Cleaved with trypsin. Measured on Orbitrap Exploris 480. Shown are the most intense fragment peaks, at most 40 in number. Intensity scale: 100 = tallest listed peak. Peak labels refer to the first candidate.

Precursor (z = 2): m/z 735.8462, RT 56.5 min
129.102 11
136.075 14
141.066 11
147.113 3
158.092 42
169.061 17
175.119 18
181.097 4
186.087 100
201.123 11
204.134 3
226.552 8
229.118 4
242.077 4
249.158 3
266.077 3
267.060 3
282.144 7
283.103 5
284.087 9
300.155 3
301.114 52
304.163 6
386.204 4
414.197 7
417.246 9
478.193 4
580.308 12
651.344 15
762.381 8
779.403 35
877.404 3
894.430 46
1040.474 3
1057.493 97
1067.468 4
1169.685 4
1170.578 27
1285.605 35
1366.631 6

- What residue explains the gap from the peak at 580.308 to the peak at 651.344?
  Taking the difference yields 71.036, in agreement with alanine (A), residue mass 71.037.

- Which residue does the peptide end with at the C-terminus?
  Arginine (R).

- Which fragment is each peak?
  175.119 [y1 +R], 304.163 [y2 +E], 417.246 [y3 +L], 580.308 [y4 +Y], 651.344 [y5 +A], 779.403 [y6 +Q], 894.430 [y7 +D], 1057.493 [y8 +Y], 1170.578 [y9 +I], 1285.605 [y10 +D], 186.087 [b2 +NA], 301.114 [b3 +D], 414.197 [b4 +I], 762.381 [y6-NH3], 877.404 [y7-NH3], 1040.474 [y8-NH3], 169.061 [b2-NH3], 283.103 [b3-H2O], 284.087 [b3-NH3], 158.092 [a2], 386.204 [a4], 201.123 [internal DI-CO], 229.118 [internal DI], 300.155 [internal ADI], 478.193 [internal YDQA], 136.075 [immonium Y]

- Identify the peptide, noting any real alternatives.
  1) NADIYDQAYLER (confidence 0.99)

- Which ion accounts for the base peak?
  The peak at m/z 186.087 comes from b2, that is, the first 2 residues (NA), charge 1+.